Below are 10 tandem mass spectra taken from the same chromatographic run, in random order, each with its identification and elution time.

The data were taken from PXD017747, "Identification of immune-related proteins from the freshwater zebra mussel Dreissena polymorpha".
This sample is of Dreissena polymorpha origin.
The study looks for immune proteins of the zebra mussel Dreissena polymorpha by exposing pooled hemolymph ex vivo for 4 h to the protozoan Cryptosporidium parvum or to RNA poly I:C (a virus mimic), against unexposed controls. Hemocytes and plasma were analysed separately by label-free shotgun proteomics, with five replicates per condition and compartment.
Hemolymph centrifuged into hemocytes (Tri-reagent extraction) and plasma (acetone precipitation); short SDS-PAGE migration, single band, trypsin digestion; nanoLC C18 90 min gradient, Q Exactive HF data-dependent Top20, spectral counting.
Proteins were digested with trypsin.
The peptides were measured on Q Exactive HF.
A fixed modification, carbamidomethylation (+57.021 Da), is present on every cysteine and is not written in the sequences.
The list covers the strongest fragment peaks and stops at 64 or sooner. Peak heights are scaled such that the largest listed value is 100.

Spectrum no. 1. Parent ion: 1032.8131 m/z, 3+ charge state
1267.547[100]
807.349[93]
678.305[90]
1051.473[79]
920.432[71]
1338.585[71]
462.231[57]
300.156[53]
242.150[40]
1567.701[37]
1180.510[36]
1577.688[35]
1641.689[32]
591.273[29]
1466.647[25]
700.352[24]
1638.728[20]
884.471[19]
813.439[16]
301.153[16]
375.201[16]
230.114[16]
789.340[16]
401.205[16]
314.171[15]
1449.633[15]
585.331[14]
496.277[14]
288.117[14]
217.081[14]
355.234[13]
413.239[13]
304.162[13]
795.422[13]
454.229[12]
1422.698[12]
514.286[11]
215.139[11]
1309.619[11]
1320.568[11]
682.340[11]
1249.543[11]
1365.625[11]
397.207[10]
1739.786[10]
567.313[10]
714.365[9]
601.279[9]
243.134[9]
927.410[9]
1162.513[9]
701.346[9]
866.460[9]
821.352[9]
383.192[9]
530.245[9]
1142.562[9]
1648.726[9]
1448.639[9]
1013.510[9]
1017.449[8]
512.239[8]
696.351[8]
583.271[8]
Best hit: VAELTADLAEENTTATQASEMLESESAER, probability 99%
Peaks accounted for: y2 = 304.16, y3 = 375.20, y4 = 462.23, y5 = 591.27, y6 = 678.31, y7 = 807.35, y8 = 920.43, y9 = 1051.47, y10 = 1180.51, y11 = 1267.55, y12 = 1338.59, y13 = 1466.65, y14 = 1567.70, y15 = 1638.73, y16 = 1739.79, b3 = 300.16, b4 = 413.24, b5 = 514.29, b6 = 585.33, b7 = 700.35, b8 = 813.44, b9 = 884.47, b10 = 1013.51, b11 = 1142.56, y7-18 = 789.34, y10-18 = 1162.51, y11-18 = 1249.54, y12-18 = 1320.57, y13-18 = 1448.64, b5-18 = 496.28, b6-18 = 567.31, b7-18 = 682.34, b8-18 = 795.42, b9-18 = 866.46, int. LT = 215.14, int. SE = 217.08, int. TQ = 230.11, int. EL = 243.13, int. TAD = 288.12, int. ATQ = 301.15, int. AEL = 314.17, int. LTAD = 401.21, y13-18 13C = 1449.63
RT: 76.6 min

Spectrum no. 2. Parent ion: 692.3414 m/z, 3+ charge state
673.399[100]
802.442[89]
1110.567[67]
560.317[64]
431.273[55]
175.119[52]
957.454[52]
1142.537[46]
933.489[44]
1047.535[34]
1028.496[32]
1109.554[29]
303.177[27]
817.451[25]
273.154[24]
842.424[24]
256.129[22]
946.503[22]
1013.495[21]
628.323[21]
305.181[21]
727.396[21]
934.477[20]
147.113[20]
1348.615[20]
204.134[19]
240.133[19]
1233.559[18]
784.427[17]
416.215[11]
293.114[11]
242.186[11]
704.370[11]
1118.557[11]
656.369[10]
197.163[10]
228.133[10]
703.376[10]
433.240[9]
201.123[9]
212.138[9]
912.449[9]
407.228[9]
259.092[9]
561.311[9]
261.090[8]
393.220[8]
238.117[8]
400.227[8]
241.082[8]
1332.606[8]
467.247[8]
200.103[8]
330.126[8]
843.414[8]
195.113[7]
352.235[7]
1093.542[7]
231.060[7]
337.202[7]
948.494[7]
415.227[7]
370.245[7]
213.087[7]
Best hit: KLQEEVDDANMELEKQR, probability 99%
Peaks accounted for: y1 = 175.12, y2 = 303.18, y3 = 431.27, y4 = 560.32, y5 = 673.40, y5^2 = 337.20, y6 = 802.44, y7 = 933.49, y7^2 = 467.25, y8 = 1047.54, y9 = 1118.56, y11 = 1348.62, b2 = 242.19, b3 = 370.25, b5 = 628.32, b6 = 727.40, b7 = 842.42, b8 = 957.45, b9 = 1028.50, b10 = 1142.54, y5-17 = 656.37, y6-18 = 784.43, b3-18 = 352.24, int. DD = 231.06, int. EE-18 = 241.08, int. EE = 259.09, int. ME = 261.09
RT: 38.5 min

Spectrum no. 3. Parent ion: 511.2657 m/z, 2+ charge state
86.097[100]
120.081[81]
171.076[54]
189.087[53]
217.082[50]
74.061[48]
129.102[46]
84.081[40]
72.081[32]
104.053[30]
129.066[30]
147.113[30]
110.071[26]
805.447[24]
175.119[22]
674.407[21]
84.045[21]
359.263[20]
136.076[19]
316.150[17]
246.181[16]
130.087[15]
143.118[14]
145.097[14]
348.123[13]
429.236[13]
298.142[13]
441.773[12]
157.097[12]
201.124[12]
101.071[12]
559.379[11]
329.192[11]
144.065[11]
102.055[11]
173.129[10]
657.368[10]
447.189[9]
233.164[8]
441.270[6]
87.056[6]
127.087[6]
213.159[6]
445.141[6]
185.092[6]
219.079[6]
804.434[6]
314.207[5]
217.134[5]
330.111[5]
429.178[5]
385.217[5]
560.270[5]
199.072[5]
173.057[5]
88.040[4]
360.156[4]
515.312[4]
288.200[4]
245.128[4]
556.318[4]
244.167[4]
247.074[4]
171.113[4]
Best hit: TDMDTVLVK, probability 99%
Peaks accounted for: y1 = 147.11, y2 = 246.18, y3 = 359.26, y5 = 559.38, y6 = 674.41, y7 = 805.45, b2 = 217.08, b3 = 348.12, y1-18 = 129.10, y1-17 = 130.09, y6-17^2 = 329.19, b2-18 = 199.07, b3-18 = 330.11, b4-18 = 445.14, a1 = 74.06, a2 = 189.09, int. TV-28 = 173.13, int. TV = 201.12, int. VL = 213.16, int. DM-28 = 219.08, int. DM = 247.07, int. TVL = 314.21, int. DTV = 316.15, int. DTVL = 429.24, int. MDTV = 447.19, imm. V = 72.08, imm. K-17 = 84.08, imm. L/I = 86.10, imm. D = 88.04, imm. M = 104.05
RT: 47.0 min

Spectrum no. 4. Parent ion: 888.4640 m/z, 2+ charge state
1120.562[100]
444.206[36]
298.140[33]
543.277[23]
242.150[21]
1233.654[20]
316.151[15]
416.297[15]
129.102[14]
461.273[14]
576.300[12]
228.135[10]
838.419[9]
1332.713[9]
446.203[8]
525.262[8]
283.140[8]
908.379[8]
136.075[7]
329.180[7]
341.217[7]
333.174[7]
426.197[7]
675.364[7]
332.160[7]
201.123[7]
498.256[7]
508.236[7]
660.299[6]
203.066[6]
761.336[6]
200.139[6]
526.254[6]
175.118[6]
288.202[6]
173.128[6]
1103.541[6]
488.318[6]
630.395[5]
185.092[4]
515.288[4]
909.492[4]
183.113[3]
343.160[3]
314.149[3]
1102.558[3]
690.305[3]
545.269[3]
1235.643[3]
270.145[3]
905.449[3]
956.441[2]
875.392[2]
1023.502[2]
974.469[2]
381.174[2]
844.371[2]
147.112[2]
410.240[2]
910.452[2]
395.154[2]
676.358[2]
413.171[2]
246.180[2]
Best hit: DSLQVIPNAYVDQSVK, probability 99%
Peaks accounted for: y1 = 147.11, y2 = 246.18, y4 = 461.27, y5 = 576.30, y6 = 675.36, y7 = 838.42, y9 = 1023.50, y10 = 1120.56, y11 = 1233.65, y12 = 1332.71, b2 = 203.07, b3 = 316.15, b4 = 444.21, b5 = 543.28, y1-18 = 129.10, y10-18 = 1102.56, y10-17 = 1103.54, b3-18 = 298.14, b4-18 = 426.20, b5-18 = 525.26, b5-17 = 526.25, int. SL-28 = 173.13, int. SL-18 = 183.11, int. QV-28 = 200.14, int. SL = 201.12, int. QV = 228.14, int. LQ = 242.15, int. PNA = 283.14, int. SLQ = 329.18, int. LQV = 341.22, int. VDQ = 343.16, int. PNAY = 446.20, int. PNAYV = 545.27, int. PNAYVD = 660.30, imm. Y = 136.08
RT: 68.6 min

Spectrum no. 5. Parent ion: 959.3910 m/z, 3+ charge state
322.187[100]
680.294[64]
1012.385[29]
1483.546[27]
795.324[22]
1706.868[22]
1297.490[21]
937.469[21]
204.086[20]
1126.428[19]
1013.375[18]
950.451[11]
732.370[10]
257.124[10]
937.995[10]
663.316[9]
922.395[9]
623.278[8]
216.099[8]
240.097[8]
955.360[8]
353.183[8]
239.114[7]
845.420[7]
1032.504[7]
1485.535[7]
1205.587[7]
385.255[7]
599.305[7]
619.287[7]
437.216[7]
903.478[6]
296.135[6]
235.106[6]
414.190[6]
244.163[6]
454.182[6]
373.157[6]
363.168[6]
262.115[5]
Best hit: FSQQQLIDCSWGEGNNGCDGGEDFR, probability 99%
Peaks accounted for: y2 = 322.19, y3 = 437.22, y5 = 623.28, y6 = 680.29, y7 = 795.32, y8 = 955.36, y9 = 1012.39, y10 = 1126.43, y12 = 1297.49, y14 = 1483.55, b2 = 235.11, b3 = 363.17, b5 = 619.29, b6 = 732.37, int. SQ = 216.10, int. QQ = 257.12
RT: 70.0 min

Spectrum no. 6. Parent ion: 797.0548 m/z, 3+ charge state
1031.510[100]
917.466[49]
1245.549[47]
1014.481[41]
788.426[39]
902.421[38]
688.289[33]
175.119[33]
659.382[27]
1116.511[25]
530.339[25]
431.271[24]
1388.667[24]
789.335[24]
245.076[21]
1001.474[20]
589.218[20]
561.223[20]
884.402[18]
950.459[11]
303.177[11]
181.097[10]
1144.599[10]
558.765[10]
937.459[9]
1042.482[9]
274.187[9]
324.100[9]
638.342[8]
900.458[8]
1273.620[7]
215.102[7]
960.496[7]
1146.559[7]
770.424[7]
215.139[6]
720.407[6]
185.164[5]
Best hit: YCQHVTLVDEINEEEVKQR, probability 99%
Peaks accounted for: y1 = 175.12, y2 = 303.18, y3 = 431.27, y4 = 530.34, y5 = 659.38, y6 = 788.43, y7 = 917.47, y8 = 1031.51, y9 = 1144.60, y10 = 1273.62, y11 = 1388.67, b2 = 324.10, b4 = 589.22, b5 = 688.29, b6 = 789.34, b7 = 902.42, b8 = 1001.47, b9 = 1116.51, b9^2 = 558.77, b10 = 1245.55, y6-18 = 770.42, y8-17 = 1014.48, y16-18^2 = 960.50, b7-18 = 884.40, a4 = 561.22, int. VD = 215.10, int. TL = 215.14, int. DE = 245.08
RT: 48.0 min

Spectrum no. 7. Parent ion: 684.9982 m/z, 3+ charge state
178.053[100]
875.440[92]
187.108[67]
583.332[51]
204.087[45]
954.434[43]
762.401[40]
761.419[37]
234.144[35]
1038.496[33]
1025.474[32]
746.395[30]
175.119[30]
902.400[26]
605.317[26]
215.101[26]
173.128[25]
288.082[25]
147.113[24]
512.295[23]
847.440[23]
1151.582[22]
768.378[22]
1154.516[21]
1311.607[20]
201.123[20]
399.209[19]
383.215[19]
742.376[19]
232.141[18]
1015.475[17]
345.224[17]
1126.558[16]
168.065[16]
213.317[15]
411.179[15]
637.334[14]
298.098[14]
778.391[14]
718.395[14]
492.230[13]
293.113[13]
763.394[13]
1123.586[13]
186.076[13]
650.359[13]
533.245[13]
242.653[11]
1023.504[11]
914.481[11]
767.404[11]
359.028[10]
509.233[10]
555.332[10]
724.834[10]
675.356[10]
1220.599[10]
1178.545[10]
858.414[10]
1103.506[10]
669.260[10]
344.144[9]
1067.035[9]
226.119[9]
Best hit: RQNIAYEYLCHLEESK, probability 99%
Peaks accounted for: y1 = 147.11, y2 = 234.14, y4 = 492.23, y5 = 605.32, y6 = 742.38, y7 = 902.40, y8 = 1015.48, y9 = 1178.55, b3 = 399.21, b4 = 512.30, b5 = 583.33, b6 = 746.40, b7 = 875.44, b8 = 1038.50, b9 = 1151.58, b10 = 1311.61, b11^2 = 724.83, b7-17 = 858.41, a5 = 555.33, a6 = 718.40, a7 = 847.44, a9 = 1123.59, int. LCH = 411.18, int. HLEE = 509.23
RT: 58.1 min

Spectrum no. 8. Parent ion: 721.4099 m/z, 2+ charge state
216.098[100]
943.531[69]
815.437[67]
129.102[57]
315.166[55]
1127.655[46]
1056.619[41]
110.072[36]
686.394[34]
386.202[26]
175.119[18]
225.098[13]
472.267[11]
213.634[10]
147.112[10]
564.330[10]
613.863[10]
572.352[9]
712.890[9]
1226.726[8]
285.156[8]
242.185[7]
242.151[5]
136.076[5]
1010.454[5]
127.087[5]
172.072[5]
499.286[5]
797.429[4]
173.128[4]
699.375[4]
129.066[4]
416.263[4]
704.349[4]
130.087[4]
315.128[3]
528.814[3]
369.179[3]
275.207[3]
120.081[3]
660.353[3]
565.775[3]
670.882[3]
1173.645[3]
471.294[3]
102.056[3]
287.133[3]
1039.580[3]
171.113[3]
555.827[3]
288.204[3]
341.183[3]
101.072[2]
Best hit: TNVALKENGVQLR, probability 99%
Peaks accounted for: y1 = 175.12, y2 = 288.20, y3 = 416.26, y5 = 572.35, y6 = 686.39, y7 = 815.44, y8 = 943.53, y8^2 = 472.27, y9 = 1056.62, y9^2 = 528.81, y10 = 1127.66, y10^2 = 564.33, y11 = 1226.73, y11^2 = 613.86, y12^2 = 670.88, b2 = 216.10, b3 = 315.17, b4 = 386.20, b5 = 499.29, y7-18 = 797.43, y9-17 = 1039.58, b4-17 = 369.18, a5 = 471.29, precursor-17^2 = 712.89, int. VA = 171.11, int. NG = 172.07, int. QL = 242.15, int. LK = 242.19, int. NVA = 285.16, imm. Q = 101.07, imm. E = 102.06
RT: 35.5 min

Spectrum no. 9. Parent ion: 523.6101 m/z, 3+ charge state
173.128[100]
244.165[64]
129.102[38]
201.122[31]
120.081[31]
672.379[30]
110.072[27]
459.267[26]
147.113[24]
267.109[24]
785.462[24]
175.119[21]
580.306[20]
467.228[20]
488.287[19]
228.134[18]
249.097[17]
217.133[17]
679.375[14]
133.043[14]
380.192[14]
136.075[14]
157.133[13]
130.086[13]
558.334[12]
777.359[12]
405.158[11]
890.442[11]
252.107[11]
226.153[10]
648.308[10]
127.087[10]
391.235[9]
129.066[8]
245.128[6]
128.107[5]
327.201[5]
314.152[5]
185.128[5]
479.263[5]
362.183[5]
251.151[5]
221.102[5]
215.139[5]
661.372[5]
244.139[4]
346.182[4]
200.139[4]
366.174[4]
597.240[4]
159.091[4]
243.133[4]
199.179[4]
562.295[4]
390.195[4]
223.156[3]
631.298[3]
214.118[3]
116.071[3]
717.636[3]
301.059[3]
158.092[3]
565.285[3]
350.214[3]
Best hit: TVEHLVLECPFPK, probability 99%
Peaks accounted for: y1 = 147.11, y2 = 244.17, y3 = 391.24, y4 = 488.29, y6 = 777.36, y7 = 890.44, b2 = 201.12, b4 = 467.23, b5 = 580.31, b6 = 679.38, y1-18 = 129.10, y1-17 = 130.09, y2-18 = 226.15, b5-18 = 562.30, b6-18 = 661.37, a2 = 173.13, int. LE-28 = 215.14, int. PF-28 = 217.13, int. HL-28 = 223.16, int. LE = 243.13, int. PF = 245.13, int. EH-18 = 249.10, int. HL = 251.15, int. EH = 267.11, int. EHL-18 = 362.18, int. VEH = 366.17, int. EHL = 380.19, int. CPF = 405.16, int. VEHL = 479.26, imm. H = 110.07, imm. F = 120.08, imm. C(cam) = 133.04
RT: 57.4 min

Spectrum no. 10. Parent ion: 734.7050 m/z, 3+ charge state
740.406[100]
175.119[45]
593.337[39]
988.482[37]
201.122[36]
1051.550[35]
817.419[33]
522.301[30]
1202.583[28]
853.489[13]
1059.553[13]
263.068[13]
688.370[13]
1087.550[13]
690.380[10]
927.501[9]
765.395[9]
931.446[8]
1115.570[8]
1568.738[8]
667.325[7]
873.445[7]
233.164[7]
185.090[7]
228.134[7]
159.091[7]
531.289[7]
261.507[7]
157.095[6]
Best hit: DLRFGVENGVDM(+15.99)IFASFIR, probability 99%
Peaks accounted for: y1 = 175.12, y4 = 522.30, y5 = 593.34, y6 = 740.41, y7 = 853.49, b6 = 688.37, b7 = 817.42, b8 = 931.45, b9 = 988.48, b10 = 1087.55, b11 = 1202.58, y9-64 = 1051.55, a2 = 201.12, a10 = 1059.55, int. GV = 157.10, int. DM(+15.99) = 263.07
RT: 88.1 min